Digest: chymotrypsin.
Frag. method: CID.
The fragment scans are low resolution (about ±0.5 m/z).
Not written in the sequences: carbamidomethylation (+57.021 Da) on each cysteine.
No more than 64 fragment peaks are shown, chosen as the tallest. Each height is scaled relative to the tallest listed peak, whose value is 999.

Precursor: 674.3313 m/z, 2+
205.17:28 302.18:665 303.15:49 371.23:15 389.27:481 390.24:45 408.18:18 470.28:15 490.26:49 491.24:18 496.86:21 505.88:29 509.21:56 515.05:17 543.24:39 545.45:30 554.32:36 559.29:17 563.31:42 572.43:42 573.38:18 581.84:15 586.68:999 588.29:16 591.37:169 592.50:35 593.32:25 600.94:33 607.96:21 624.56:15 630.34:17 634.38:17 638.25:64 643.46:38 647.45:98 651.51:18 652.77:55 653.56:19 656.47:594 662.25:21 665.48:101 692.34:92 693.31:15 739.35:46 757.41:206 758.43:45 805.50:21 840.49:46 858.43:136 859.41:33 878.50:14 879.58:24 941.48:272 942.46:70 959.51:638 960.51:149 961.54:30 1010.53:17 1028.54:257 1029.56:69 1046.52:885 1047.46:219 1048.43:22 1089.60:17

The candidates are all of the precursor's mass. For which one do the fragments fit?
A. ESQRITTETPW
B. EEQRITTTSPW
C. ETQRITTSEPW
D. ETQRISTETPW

Answer: B

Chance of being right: 99%
Marked peaks: {"205.17": "y1", "302.18": "y2", "389.27": "y3", "390.24": "y3 isotope", "490.26": "y4", "491.24": "y4 isotope", "543.24": "b4", "545.45": "y9^2+", "591.37": "y5", "592.50": "y5 isotope", "656.47": "b5", "665.48": "p-H2O^2+", "692.34": "y6", "693.31": "y6 isotope", "739.35": "b6-H2O", "757.41": "b6", "758.43": "b6 isotope", "805.50": "y7", "840.49": "b7-H2O", "858.43": "b7", "859.41": "b7 isotope", "941.48": "b8-H2O", "959.51": "b8", "960.51": "b8 isotope", "1028.54": "b9-H2O", "1046.52": "b9", "1047.46": "b9 isotope"}